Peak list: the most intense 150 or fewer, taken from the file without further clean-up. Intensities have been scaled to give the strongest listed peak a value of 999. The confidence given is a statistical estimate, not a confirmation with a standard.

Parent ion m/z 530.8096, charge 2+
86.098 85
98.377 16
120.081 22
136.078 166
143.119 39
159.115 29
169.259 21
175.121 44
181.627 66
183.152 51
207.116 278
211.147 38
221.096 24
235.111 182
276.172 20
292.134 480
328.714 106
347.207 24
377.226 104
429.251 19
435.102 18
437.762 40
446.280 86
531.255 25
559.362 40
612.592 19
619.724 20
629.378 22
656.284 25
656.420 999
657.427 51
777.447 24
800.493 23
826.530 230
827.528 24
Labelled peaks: 656.420 -> y6; 292.134 -> b3; 207.116 -> a2; 826.530 -> y8; 235.111 -> b2; 136.078 -> imm(Y); 328.714 -> y6²⁺; 446.280 -> y4; 86.098 -> imm(L/I); 183.152 -> LP-CO internal; 657.427 -> y6 iso1; 175.121 -> y1; 559.362 -> y5; 211.147 -> LP internal; 221.096 -> YG internal; 827.528 -> y8 iso1; 347.207 -> y3; 276.172 -> y2; 429.251 -> y4-NH3
Best match: AYGLPIVATR
How sure: 0.99
Could also be: none close
Precursor mass error: -2.9 ppm; Intensity explained: 85%; Cleavages seen: 8 of 9; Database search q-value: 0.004; Residues the ladder does not order: A1-Y2

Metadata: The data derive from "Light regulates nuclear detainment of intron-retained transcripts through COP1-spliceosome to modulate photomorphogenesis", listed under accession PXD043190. Sample origin: Arabidopsis thaliana. Recorded for this sample: genotype: DCS1 overexpression (YFP tag); treatment: immunoprecipitation bait DCS1 (YFP tag). The proteins had been digested by trypsin. Instrument used: Orbitrap Fusion. Fragmentation used: HCD.